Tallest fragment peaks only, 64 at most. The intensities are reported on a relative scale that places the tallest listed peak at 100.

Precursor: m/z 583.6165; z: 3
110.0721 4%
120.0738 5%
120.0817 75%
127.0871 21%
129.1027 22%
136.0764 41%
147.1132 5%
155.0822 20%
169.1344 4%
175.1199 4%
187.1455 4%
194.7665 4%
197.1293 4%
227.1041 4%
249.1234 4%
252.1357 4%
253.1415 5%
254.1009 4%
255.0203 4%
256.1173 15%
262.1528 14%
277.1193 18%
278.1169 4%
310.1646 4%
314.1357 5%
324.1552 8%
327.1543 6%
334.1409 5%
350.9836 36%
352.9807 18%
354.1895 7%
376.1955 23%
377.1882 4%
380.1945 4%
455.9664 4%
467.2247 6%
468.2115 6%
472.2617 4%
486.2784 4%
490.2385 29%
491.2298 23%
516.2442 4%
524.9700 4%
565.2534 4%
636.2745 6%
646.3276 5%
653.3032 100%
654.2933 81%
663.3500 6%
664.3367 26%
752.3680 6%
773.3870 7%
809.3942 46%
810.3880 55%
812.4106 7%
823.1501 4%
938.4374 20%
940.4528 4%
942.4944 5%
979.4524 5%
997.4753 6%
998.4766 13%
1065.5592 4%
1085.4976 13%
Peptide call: GPPQ[+0.9840]SPVFEGVYNNSR 0.99
Modified residues: deamidation on Q4; Chemical formula: C77H113N21O26; Monoisotopic mass: 1747.8166 Da; Intensity explained: 61%; Source protein: Ataxin-2-like protein (ATXN2L, Q8WWM7); Organism: Homo sapiens; Order not shown by the fragments: G1-P2, Q4-S5, P6-V7
Assigned peaks:
110.0721 4% [unknown]
120.0738 5% [unknown]
120.0817 75% [immonium F]
127.0871 21% [a2]
129.1027 22% [unknown]
136.0764 41% [immonium Y]
147.1132 5% [unknown]
155.0822 20% [b2]
169.1344 4% [internal PV-CO]
175.1199 4% [y1]
187.1455 4% [unknown]
194.7665 4% [unknown]
197.1293 4% [internal PV]
227.1041 4% [internal PQ[+0.9840]]
249.1234 4% [internal FE-CO]
252.1357 4% [b3]
253.1415 5% [unknown]
254.1009 4% [unknown]
255.0203 4% [unknown]
256.1173 15% [unknown]
262.1528 14% [y2]
277.1193 18% [internal FE]
278.1169 4% [internal YN]
310.1646 4% [unknown]
314.1357 5% [internal PQ[+0.9840]S]
324.1552 8% [internal PPQ[+0.9840]]
327.1543 6% [y5^2]
334.1409 5% [internal FEG]
350.9836 36% [unknown]
352.9807 18% [unknown]
354.1895 7% [unknown]
376.1955 23% [y3]
377.1882 4% [unknown]
380.1945 4% [unknown]
455.9664 4% [unknown]
467.2247 6% [unknown]
468.2115 6% [b5]
472.2617 4% [unknown]
486.2784 4% [unknown]
490.2385 29% [y4]
491.2298 23% [internal VYNN]
516.2442 4% [unknown]
524.9700 4% [unknown]
565.2534 4% [unknown]
636.2745 6% [y5-NH3]
646.3276 5% [b7-H2O]
653.3032 100% [y5]
654.2933 81% [unknown]
663.3500 6% [unknown]
664.3367 26% [b7]
752.3680 6% [y6]
773.3870 7% [unknown]
809.3942 46% [y7]
810.3880 55% [unknown]
812.4106 7% [unknown]
823.1501 4% [unknown]
938.4374 20% [y8]
940.4528 4% [b9]
942.4944 5% [unknown]
979.4524 5% [b10-H2O]
997.4753 6% [b10]
998.4766 13% [unknown]
1065.5592 4% [unknown]
1085.4976 13% [y9]

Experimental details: Origin (species): Homo sapiens. Cleaved with trypsin. Fragmentation = HCD.